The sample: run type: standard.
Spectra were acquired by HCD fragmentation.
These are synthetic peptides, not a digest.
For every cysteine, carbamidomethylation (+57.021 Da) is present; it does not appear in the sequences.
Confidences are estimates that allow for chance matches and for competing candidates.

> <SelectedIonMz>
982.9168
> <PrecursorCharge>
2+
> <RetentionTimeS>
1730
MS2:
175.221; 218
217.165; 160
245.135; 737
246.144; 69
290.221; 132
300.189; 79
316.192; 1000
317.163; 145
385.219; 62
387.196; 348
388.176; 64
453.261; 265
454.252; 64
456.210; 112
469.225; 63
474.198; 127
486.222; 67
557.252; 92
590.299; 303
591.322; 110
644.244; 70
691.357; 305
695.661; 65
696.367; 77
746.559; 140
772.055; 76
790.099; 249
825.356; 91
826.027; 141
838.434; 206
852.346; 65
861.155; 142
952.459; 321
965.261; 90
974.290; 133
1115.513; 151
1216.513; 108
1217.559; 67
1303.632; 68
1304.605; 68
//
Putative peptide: DEAASTSSTYNFTHYDR 0.60
Precursor neutral mass: 1963.819 Da
Annotated peaks: b7-H2O (644.244), y14²⁺ (825.356)